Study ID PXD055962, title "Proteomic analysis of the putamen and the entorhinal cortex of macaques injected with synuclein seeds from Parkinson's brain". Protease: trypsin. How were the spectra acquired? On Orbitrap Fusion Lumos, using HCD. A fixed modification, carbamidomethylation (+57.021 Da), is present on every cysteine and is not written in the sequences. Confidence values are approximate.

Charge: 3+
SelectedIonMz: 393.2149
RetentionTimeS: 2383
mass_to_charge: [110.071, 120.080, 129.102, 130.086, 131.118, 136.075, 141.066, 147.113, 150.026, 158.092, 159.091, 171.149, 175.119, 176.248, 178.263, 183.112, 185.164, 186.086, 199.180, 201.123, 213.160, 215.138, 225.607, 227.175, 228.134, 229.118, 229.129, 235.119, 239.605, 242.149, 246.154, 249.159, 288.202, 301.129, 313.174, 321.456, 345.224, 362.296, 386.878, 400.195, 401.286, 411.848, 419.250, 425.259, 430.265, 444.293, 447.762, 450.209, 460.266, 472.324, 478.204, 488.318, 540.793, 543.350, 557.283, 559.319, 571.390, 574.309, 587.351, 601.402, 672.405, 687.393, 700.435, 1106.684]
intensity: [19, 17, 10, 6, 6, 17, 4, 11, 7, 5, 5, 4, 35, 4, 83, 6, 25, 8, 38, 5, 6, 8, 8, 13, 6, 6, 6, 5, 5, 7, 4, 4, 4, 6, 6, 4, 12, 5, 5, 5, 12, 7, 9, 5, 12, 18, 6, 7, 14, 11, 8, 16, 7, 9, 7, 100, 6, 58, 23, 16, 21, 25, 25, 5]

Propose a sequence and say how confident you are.
PGEGHLDALLR 99%

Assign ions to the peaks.
110.07 immonium H, 158.09 y1-NH3, 175.12 y1, 239.61 b5 2+, 288.20 y2, 401.29 y3, 419.25 y7 2+, 447.76 y8 2+, 450.21 a5, 472.32 y4, 478.20 b5, 540.79 y10 2+, 587.35 y5, 700.44 y6